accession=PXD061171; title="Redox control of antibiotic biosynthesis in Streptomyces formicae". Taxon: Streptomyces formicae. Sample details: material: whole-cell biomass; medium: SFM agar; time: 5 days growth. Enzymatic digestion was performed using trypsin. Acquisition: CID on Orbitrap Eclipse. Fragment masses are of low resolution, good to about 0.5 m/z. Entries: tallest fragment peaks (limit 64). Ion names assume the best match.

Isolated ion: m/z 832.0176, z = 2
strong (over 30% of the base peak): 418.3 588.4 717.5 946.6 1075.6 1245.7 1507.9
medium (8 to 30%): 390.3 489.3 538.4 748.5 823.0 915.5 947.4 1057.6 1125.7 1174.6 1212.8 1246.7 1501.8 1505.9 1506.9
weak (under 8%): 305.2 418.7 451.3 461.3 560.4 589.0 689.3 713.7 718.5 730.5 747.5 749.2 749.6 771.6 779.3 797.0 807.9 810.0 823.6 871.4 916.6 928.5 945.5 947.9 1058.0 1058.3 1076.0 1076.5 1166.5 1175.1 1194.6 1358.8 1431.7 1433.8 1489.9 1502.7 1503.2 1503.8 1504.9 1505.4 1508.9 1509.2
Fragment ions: a1 at 390.3; b1 at 418.3; y1 at 451.3; a2 at 461.3; b2 at 489.3; y2 at 538.4; a3 at 560.4; b3 at 588.4; b4 at 717.5; b4 isotope at 718.5; y4-H2O at 730.5; y4 at 748.5; p-H2O(2+) at 823.0; b6 at 915.5; b6 isotope at 916.6; y6-H2O at 928.5; y6 at 946.6; y6 isotope at 947.4; y7-H2O at 1057.6; y7 at 1075.6; b8 at 1125.7; y8 at 1174.6; b9 at 1212.8; y9 at 1245.7; y9 isotope at 1246.7
Potential peptides:
- [TMTpro]-IAVEPTPLSK[TMTpro] | 99%
Mods: a TMTpro tag on the N-terminus and a TMTpro tag on K10
Error: -0.4 ppm
Intensity explained: 74%
Source protein: Large ribosomal subunit protein uL23 (rplW, A0A291QEF4)